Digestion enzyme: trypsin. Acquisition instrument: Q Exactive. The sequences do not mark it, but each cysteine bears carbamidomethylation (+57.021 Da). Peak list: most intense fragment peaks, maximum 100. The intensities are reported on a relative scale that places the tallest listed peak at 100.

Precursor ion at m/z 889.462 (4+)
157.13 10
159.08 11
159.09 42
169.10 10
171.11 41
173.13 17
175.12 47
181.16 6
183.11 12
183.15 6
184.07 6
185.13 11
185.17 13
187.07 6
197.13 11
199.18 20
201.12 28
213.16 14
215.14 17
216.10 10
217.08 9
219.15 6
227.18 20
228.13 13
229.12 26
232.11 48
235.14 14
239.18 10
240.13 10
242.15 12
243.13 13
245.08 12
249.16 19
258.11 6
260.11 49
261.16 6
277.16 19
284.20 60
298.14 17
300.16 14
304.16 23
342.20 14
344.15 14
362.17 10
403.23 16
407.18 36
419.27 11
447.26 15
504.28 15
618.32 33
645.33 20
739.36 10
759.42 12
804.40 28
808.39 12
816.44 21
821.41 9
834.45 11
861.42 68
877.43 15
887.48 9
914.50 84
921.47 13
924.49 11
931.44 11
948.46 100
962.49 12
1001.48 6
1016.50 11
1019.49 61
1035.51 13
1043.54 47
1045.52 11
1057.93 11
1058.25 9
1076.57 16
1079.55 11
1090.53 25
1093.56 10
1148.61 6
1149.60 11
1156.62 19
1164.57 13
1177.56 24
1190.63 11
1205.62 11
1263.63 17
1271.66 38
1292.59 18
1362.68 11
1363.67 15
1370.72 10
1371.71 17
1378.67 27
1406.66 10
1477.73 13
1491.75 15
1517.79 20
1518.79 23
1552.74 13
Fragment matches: y1+ +R = 175.12, y2+ +E = 304.16, y3+ +V = 403.23, y4+ +T = 504.28, y5+ +N = 618.32, y6+ +W = 804.40, y7+ +G = 861.42, y8+ +S = 948.46, y9+ +A = 1019.49, y10+ +A = 1090.53, y11+ +S = 1177.56, y12+ +D = 1292.59, b2+ +GI = 171.11, b3+ +L = 284.20, b4+ +Y = 447.26, b17++ = 962.49, y9-H2O+ = 1001.48, a4+ = 419.27, internal ASG = 216.10, internal LLD = 342.20, internal VDE = 344.15, imm W = 159.09
Assignment: GILYVDEVNLLDDHLVDILLDSAASGWNTVER (99%)
Formula: C158H248N40O53 | Monoisotopic mass: 3553.7940 Da | Matched intensity: 35% | Observed mass: 3553.819 Da